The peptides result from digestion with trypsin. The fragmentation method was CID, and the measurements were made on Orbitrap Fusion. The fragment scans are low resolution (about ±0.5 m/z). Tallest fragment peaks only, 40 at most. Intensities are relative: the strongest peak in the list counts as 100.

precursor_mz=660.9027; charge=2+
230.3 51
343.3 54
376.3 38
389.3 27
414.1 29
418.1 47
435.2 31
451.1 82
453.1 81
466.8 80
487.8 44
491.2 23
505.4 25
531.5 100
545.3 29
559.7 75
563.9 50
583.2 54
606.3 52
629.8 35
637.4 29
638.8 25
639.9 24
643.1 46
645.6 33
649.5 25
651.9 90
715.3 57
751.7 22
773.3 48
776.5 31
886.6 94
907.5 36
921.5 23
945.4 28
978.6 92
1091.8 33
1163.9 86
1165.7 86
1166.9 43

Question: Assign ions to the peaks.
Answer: 376.3 [y1], 606.3 [y3], 776.5 [y4], 907.5 [y5], 978.6 [y6], 343.3 [b1], 545.3 [b3], 715.3 [b4], 945.4 [b6], 651.9 [prec-H2O(2+)]

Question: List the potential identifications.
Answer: (+229.16)-IAMK(+42.01)ETK(+229.16)
P(correct): 95%

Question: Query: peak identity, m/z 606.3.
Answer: The ion at m/z 606.3 is y3, corresponding to the last 3 residues (ETK), charge 1+.

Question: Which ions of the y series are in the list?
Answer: y1, y3, y4, y5 and y6.

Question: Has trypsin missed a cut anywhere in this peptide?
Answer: It has none.